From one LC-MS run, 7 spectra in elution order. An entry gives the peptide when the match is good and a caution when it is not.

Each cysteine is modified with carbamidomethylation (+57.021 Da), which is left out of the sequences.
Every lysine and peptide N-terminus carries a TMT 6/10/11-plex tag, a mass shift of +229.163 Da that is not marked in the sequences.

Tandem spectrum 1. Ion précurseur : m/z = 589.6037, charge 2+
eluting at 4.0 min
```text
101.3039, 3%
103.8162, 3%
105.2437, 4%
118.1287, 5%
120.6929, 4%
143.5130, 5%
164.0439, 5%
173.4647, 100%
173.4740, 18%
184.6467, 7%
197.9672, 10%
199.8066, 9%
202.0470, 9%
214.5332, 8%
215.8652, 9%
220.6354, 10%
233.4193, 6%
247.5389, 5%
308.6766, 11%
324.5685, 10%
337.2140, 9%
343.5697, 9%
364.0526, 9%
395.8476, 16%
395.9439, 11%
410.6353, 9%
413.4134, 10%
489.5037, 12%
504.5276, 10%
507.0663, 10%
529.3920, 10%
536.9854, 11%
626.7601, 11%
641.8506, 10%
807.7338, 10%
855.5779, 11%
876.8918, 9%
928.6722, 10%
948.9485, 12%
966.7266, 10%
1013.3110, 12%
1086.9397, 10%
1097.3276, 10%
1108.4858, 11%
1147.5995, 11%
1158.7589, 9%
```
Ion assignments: no ion series assigned
Peptide call: not identified
Observed mass: 1177.193 Da

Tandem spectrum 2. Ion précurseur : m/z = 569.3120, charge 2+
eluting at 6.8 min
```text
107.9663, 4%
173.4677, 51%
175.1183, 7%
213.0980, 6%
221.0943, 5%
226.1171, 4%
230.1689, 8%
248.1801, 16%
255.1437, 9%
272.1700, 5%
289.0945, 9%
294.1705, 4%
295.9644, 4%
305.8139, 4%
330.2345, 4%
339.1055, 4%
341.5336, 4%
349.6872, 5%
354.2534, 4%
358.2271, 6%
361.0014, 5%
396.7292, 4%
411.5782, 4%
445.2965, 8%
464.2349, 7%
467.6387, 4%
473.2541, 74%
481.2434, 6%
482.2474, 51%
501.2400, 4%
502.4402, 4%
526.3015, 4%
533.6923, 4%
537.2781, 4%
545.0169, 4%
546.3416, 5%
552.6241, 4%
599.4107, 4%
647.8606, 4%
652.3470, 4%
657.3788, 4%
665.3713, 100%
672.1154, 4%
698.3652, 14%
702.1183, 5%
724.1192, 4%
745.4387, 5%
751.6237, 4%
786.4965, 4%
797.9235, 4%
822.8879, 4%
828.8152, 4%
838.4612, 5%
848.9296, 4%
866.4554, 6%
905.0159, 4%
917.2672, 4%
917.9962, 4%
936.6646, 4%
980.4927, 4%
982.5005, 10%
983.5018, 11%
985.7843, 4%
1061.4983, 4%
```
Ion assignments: 175.1183 -> y1+; 272.1700 -> y2+; 665.3713 -> y6+; 358.2271 -> b1+; 473.2541 -> b2+; 698.3652 -> b4+; 866.4554 -> b6+; 255.1437 -> y2-NH3+; 330.2345 -> a1+; 838.4612 -> a6+; 230.1689 -> tag ion
Peptide call: QDPQPAPR, fair
Observed mass: 1136.609 Da

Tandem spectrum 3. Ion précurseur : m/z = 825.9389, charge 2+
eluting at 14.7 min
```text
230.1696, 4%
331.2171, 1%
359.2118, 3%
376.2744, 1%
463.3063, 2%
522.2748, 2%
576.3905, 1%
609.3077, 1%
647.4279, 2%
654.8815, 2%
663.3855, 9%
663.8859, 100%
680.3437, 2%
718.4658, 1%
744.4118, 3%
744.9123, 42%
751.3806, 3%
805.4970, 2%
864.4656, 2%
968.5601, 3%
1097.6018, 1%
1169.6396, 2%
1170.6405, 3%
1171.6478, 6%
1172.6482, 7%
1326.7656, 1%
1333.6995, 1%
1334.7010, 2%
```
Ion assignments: no ion series assigned
Peptide call: unidentified
Observed mass: 1649.863 Da

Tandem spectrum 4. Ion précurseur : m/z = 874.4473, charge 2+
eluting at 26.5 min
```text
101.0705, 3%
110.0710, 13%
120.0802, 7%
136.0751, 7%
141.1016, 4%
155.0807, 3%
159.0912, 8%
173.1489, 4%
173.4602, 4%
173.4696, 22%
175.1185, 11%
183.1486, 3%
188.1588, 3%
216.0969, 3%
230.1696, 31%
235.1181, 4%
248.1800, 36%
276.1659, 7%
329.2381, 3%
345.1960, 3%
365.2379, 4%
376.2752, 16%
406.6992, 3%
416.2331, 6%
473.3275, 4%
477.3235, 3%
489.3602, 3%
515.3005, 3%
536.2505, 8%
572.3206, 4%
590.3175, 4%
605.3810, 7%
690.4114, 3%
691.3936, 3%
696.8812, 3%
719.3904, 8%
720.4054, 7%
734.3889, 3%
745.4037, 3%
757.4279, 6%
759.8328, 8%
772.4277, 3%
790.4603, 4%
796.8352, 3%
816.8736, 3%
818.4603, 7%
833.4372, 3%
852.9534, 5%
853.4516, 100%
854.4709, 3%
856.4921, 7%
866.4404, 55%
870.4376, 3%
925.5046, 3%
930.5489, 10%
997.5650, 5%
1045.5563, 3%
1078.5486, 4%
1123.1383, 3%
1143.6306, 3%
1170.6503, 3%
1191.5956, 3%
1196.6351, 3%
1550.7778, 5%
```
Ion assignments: no ion series assigned
Peptide call: none found
Observed mass: 1746.880 Da

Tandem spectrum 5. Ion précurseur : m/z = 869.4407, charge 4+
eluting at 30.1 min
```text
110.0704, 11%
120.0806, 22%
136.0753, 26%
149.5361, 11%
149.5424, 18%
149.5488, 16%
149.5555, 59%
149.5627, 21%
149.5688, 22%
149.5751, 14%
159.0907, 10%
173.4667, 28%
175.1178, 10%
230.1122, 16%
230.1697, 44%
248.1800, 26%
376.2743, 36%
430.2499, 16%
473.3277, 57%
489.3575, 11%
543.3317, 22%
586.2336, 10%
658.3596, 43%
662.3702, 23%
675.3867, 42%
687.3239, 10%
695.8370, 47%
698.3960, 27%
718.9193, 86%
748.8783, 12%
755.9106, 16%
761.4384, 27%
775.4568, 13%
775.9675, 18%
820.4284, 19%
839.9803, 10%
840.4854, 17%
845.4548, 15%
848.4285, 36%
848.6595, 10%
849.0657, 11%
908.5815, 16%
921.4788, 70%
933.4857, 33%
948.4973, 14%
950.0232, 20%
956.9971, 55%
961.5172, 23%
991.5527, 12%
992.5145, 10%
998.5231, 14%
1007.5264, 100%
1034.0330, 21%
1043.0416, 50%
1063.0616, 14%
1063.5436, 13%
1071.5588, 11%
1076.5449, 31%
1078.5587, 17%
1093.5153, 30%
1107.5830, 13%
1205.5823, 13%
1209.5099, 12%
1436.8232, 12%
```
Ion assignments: no ion series assigned
Peptide call: unidentified
Observed mass: 3473.734 Da

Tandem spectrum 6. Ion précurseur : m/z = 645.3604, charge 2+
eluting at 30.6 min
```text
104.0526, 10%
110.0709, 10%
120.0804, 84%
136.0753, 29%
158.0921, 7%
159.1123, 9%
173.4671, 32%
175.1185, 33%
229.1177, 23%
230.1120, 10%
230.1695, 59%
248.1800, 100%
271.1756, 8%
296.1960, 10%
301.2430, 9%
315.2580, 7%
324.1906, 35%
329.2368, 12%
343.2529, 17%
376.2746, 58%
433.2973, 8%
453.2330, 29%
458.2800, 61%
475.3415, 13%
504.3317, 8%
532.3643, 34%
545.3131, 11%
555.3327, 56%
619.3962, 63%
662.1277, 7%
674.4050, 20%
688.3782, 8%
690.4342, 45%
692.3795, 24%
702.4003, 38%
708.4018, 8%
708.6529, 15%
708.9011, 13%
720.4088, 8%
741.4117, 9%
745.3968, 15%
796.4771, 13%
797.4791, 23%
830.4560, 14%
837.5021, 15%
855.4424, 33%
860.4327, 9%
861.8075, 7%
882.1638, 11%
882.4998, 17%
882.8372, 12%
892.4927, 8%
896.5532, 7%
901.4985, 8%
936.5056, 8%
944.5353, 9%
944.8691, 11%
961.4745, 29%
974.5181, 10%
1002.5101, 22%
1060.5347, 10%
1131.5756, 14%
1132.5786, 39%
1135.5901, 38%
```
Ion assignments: 175.1185 -> y1+; 745.3968 -> y5+; 961.4745 -> y7+; 329.2368 -> b1+; 545.3131 -> b3+; 692.3795 -> b4+; 855.4424 -> b5+; 1002.5101 -> b6+; 158.0921 -> y1-NH3+; 271.1756 -> y2-NH3+; 301.2430 -> a1+; 974.5181 -> a6+; 120.0804 -> immonium F; 136.0753 -> immonium Y; 230.1695 -> tag ion
Peptide call: VSEFYFLR, good
Taxon: Chaetomium thermophilum; Observed mass: 1288.706 Da; Stretches of unproven order: S2-E3

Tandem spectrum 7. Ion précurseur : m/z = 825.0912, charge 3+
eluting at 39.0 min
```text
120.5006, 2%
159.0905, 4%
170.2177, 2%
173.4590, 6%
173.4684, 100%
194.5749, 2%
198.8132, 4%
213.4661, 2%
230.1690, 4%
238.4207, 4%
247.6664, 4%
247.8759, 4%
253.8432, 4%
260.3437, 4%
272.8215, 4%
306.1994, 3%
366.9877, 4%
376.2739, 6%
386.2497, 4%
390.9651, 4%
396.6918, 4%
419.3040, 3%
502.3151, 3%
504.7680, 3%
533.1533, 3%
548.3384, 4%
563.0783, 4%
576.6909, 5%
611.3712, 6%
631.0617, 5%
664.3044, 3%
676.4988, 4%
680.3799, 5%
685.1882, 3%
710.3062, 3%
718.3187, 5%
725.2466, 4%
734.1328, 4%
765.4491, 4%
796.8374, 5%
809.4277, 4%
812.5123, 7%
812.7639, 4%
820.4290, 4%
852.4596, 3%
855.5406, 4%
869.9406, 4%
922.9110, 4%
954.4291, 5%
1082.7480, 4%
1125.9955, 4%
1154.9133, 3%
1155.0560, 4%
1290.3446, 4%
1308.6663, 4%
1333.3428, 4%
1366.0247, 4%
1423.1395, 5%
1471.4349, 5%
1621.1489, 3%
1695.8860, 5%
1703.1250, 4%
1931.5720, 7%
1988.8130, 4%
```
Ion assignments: no ion series assigned
Peptide call: unknown
Observed mass: 2472.252 Da

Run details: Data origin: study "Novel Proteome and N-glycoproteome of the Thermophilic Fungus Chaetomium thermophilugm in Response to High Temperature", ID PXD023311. Sample organism: Thermochaetoides thermophila. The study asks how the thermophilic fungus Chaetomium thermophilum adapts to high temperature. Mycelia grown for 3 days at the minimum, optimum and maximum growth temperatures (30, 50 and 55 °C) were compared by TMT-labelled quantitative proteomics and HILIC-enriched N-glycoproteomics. Conditions of this sample: strain: CGMCC 3.17990; material: mycelium; medium: CCM medium; time: 3 days growth; temperature: 30, 50 and 55 °C mixed in one TMT set; fraction: 2. Cleavage enzyme: trypsin. Fragmentation: HCD; instrument: Q Exactive Plus.